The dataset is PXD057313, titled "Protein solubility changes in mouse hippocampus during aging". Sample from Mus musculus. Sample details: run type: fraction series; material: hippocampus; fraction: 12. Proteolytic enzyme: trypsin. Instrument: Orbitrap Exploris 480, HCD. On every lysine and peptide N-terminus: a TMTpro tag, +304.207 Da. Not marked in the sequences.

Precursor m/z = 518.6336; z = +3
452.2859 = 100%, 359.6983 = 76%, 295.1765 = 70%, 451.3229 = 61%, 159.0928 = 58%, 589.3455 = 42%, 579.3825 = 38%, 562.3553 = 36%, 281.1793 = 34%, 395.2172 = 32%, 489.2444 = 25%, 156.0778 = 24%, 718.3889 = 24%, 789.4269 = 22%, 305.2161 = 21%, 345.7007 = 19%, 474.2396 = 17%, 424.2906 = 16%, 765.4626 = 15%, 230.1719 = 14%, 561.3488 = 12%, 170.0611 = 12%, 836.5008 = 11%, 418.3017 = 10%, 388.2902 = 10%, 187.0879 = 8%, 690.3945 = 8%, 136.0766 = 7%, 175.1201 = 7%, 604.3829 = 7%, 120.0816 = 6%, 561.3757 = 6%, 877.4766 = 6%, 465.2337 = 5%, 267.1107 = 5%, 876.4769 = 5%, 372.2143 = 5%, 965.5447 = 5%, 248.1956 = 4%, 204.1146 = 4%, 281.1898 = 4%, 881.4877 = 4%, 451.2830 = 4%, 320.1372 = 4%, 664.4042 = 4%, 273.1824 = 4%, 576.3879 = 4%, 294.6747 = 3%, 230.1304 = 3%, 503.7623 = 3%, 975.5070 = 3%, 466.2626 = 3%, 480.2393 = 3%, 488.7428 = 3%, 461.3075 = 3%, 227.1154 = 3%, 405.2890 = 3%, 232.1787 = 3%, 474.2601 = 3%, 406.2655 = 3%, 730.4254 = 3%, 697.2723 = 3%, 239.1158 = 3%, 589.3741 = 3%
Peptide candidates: {"FHEAWQK": 0.99}
Precursor mass error: +9.1 ppm; Organism: Mus musculus; Order taken from the database: none
Fragment matches:
b1	452.2859
b3^2+	359.6983
b2^2+	295.1765
y1	451.3229
immonium W	159.0928
b2	589.3455
y2	579.3825
y2-17	562.3553
b4^2+	395.2172
b3	718.3889
b4	789.4269
cleaved tag	305.2161
a1	424.2906
y3	765.4626
a2	561.3488
y4	836.5008
a3	690.3945
immonium F	120.0816
y2-18	561.3757
HE internal	267.1107
y5	965.5447
b5	975.5070
HE-28 internal	239.1158